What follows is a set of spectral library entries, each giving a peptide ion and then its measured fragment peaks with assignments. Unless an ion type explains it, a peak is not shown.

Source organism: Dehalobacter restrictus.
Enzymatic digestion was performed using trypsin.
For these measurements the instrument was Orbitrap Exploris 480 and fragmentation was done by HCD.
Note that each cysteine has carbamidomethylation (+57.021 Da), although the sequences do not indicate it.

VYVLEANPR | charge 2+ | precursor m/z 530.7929
235.1443:100.0 <a2>
699.3780:98.8 <y6>
798.4463:95.2 <y7>
136.0756:73.9 <Y immonium>
263.1395:72.6 <b2>
586.2941:53.2 <y5>
457.2518:33.3 <y4>
961.5087:15.8 <y8>
255.1456:15.2 <y2-NH3>
185.1649:11.2 <internal-VL-CO>
272.1724:10.6 <y2>
362.2077:9.7 <b3>
369.1882:6.2 <y3-NH3>
175.1189:6.0 <y1>
213.1600:5.7 <internal-VL>
386.2147:5.0 <y3>
243.1339:3.7 <internal-LE>
568.2830:2.9 <y5-H2O>
342.2019:2.0 <internal-VLE>
428.2143:1.7 <internal-LEAN>
215.1391:1.5 <internal-LE-CO>
350.1922:1.5 <y6^2>
682.3510:1.3 <y6-NH3>
314.1714:1.2 <internal-LEA>
780.4335:1.2 <y7-H2O>
781.4241:1.1 <y7-NH3>
376.2222:1.1 <internal-YVL>
297.1190:1.0 <internal-EAN-H2O>
315.1301:1.0 <internal-EAN>
Posterior probability: 99%